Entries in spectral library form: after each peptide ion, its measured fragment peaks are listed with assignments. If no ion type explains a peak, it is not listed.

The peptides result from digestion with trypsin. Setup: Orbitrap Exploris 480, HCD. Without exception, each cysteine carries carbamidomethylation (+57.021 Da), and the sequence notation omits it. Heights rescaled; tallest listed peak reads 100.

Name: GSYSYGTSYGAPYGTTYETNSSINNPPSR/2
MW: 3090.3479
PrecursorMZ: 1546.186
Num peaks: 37
136.0759 8 imm. Y
175.1192 7 y1
359.2039 13 y3
377.1465 5 b4-H2O
395.1560 3 b4
439.2321 3 y4-NH3
456.2570 100 y4
540.2098 5 b5-H2O
570.3015 15 y5
684.3448 22 y6
698.2792 8 b7-H2O
716.2816 4 b7
785.3117 8 b8-H2O
797.4374 7 y7
803.3227 3 b8
884.4621 9 y8
948.3754 7 b9-H2O
971.4950 11 y9
999.4641 7 y18²⁺
999.9662 14 y18²⁺ M+1
1005.3960 5 b10-H2O
1023.4109 4 b10
1076.4337 21 b11-H2O
1085.5372 9 y10
1094.4446 13 b11
1186.5844 16 y11
1315.6232 13 y12
1478.6910 9 y13
1479.6899 11 y13 M+1
1537.6758 5 precursor-NH3²⁺
1538.1780 10 precursor-NH3²⁺ M+1
1579.7378 9 y14
1580.7396 11 y14 M+1
1680.8052 4 y15
1997.9307 30 y18
1998.9323 63 y18 M+1
2125.9963 5 y20
Match confidence: confident, 99%

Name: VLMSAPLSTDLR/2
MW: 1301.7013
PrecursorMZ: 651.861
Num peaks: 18
104.0530 14 imm. M
175.1193 15 y1
185.1651 47 a2
201.1231 4 int. LS
213.1600 47 b2
217.1368 7 int. LM-CO
219.0808 4 int. MS
245.1306 5 int. LM
288.2034 16 y2
344.2018 4 b3
401.2293 13 y7²⁺
436.7456 4 y8²⁺
591.3123 7 y5
704.3946 4 y6
801.4481 100 y7
872.4852 20 y8
959.5173 44 y9
1090.5583 37 y10
Match confidence: confident, 99%

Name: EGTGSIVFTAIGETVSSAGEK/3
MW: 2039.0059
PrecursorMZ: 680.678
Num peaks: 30
102.0553 29 a1
120.0810 75 imm. F
129.1026 69 y1-H2O
143.1184 14 int. IG-CO
147.1128 17 y1
157.1341 21 int. AI-CO
159.0771 9 a2
171.1138 11 int. IG
173.1293 12 int. SI-CO
185.1288 14 int. AI
187.0714 14 b2
201.1244 13 int. SI
270.1101 9 b3-H2O
333.1784 10 y3
473.2423 8 y5-H2O
491.2467 20 y5
527.2491 10 b6-H2O
578.2793 50 y6
626.3166 19 b7-H2O
677.3469 30 y7
773.3909 9 b8-H2O
778.3987 38 y8
874.4333 13 b9-H2O
907.4418 24 y9
945.4777 26 b10-H2O
946.4484 24 y10-H2O
963.4900 13 b10
964.4635 100 y10
1077.5524 28 y11
1148.5840 10 y12
Match confidence: confident, 99%

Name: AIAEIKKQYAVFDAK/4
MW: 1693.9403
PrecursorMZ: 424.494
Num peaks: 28
101.0710 9 imm. Q
102.0552 11 imm. E
120.0810 35 imm. F
129.1025 72 y1-H2O
130.0868 14 y1-NH3
136.0759 29 imm. Y
143.1179 7 int. AV-CO
147.1131 29 y1
157.1338 100 a2
171.1134 5 int. AV
173.0925 21 int. AE-CO
185.1286 28 b2
200.1393 7 y2-H2O
201.0871 25 int. AE
201.1232 8 y2-NH3
218.1502 52 y2
263.1036 5 int. FD
333.1783 12 y3
480.2461 22 y4
504.2801 23 y13³⁺
535.2876 5 y9²⁺
579.3145 16 y5
599.3363 10 y10²⁺
650.3527 9 y6
655.8786 15 y11²⁺
720.4022 11 y12²⁺
755.9169 12 y13²⁺
813.4125 6 y7
Match confidence: confident, 99%

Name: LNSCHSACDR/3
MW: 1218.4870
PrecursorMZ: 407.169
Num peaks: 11
110.0714 58 imm. H
175.1183 22 y1
364.1526 26 y6-H2O²⁺
373.1542 53 y6²⁺
496.6891 47 y8²⁺
521.2183 31 y4
544.7026 20 y9-H2O²⁺
545.1965 100 y9-NH3²⁺
553.7068 76 y9²⁺
608.2469 43 y5
745.3124 42 y6
Match confidence: confident, 99%